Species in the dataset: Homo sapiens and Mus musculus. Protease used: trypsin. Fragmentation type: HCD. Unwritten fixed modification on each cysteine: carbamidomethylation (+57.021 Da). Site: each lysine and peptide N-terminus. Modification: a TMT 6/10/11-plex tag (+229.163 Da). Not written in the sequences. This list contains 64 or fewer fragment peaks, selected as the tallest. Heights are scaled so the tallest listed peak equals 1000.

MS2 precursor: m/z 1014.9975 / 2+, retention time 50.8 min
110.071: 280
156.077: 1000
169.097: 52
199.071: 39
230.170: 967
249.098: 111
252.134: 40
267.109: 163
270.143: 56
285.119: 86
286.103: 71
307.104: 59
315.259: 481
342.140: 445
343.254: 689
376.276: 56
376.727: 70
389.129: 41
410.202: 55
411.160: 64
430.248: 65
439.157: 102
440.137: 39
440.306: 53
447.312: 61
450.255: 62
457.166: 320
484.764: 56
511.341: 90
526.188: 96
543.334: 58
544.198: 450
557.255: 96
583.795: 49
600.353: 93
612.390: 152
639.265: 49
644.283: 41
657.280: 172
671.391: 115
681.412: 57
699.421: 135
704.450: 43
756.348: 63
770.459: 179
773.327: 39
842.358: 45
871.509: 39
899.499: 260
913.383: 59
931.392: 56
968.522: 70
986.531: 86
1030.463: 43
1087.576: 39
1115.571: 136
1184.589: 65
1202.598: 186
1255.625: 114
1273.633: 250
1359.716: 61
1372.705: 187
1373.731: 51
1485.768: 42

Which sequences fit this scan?
LPATSAESESAVISDGEH, 99%

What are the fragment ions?
y1 (156.077); y2 (285.119); y3 (342.140); y4 (457.166); y5 (544.198); y6 (657.280); y7 (756.348); b1 (343.254); b2 (440.306); b3 (511.341); b4 (612.390); b5 (699.421); b6 (770.459); b7 (899.499); b8 (986.531); b9 (1115.571); b10 (1202.598); b11 (1273.633); b12 (1372.705); y2-H2O (267.109); y4-H2O (439.157); y5-H2O (526.188); y6-H2O (639.265); b5-H2O (681.412); b8-H2O (968.522); b10-H2O (1184.589); b11-H2O (1255.625); a1 (315.259); a7 (871.509); a9 (1087.576); internal PA (169.097); internal PAT-H2O (252.134); internal PAT (270.143); internal SDGE (389.129); internal PATSAE (557.255); imm(H) (110.071); tag ion (230.170)
Likely also present: EALGAPEAAASEGTVAK (2+), giving y1 (376.276); b2 (430.248); y2 (447.312); b3 (543.334); b4 (600.353); b5 (671.391); y5 (704.450)